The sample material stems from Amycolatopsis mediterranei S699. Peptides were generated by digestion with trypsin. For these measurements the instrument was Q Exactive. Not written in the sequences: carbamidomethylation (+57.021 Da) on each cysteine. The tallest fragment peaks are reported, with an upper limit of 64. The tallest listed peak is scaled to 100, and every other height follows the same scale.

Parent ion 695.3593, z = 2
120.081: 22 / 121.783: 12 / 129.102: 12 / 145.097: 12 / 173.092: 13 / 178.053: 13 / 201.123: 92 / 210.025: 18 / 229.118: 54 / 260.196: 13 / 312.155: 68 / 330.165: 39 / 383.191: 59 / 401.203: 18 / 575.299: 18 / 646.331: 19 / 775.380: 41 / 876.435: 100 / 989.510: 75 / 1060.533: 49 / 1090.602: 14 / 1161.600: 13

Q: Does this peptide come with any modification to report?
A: The answer is no.

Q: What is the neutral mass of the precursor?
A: The m/z less the proton mass (1.00728), all multiplied by 2, is 1388.704 Da.

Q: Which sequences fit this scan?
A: DLTALTEAAEDLK
Estimated confidence: 99%

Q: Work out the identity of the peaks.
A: y8 (876.435), a2 (201.123), y9 (989.510), b3-H2O (312.155), b4-H2O (383.191), b2 (229.118), y10 (1060.533), y7 (775.380), b3 (330.165), y6 (646.331), b4 (401.203), y5 (575.299), y2 (260.196), int. TA (173.092), y11 (1161.600), int. TA-CO (145.097), y1-H2O (129.102)

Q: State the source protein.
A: HAD family hydrolase (RAM_30920, A0A9R0P1V8), residues 257 to 269.